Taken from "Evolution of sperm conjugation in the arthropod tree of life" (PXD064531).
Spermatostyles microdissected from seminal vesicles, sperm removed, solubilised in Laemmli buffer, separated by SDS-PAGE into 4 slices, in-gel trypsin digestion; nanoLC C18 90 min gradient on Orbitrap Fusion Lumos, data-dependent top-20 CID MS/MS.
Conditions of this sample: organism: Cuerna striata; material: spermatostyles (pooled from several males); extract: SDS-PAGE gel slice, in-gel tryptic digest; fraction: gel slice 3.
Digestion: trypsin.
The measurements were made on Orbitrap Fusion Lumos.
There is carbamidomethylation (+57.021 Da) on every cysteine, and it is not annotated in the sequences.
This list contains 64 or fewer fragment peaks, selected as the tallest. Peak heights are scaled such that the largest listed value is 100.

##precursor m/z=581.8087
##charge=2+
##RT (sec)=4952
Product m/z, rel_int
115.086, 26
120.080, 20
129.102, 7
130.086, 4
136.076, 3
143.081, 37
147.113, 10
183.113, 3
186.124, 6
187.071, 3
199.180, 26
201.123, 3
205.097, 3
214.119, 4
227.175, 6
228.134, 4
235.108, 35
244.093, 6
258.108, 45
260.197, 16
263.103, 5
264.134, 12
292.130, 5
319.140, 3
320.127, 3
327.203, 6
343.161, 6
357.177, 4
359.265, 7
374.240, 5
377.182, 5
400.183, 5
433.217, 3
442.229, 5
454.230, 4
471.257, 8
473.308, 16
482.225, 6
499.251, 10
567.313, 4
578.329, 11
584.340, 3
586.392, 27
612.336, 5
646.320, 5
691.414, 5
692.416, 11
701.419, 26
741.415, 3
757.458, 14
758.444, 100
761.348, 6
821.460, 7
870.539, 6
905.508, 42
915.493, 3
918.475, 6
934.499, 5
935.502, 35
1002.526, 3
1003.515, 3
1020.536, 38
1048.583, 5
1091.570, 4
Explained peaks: 758.444 = y7, 258.108 = b3, 905.508 = y8, 1020.536 = y9, 143.081 = b2, 235.108 = internal DF-28, 586.392 = y5, 701.419 = y6, 115.086 = a2, 120.080 = F immonium, 473.308 = y4, 260.197 = y2, 147.113 = y1, 359.265 = y3, 129.102 = y1-18, 186.124 = internal NV-28, 327.203 = internal LNV, 343.161 = internal N(deam)LN, 400.183 = internal GN(deam)LN, 263.103 = internal DF, 442.229 = internal N(deam)LNV, 228.134 = internal LN, 214.119 = internal NV, 130.086 = y1-17, 1091.570 = y10, 187.071 = internal AD, 205.097 = internal FG, 741.415 = y7-17, 1002.526 = y9-18, 1003.515 = y9-17
Proposed peptides: {"AADFGN(deam)LNVLK": "99%"}
PTMs: deamidation on N6 | Calculated monoisotopic mass: 1161.6030 Da | Mass error: -0.1 ppm | Share of listed intensity explained: 68% | Bonds covered: 10 of 10 | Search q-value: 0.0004 | Observed mass: 1161.603 Da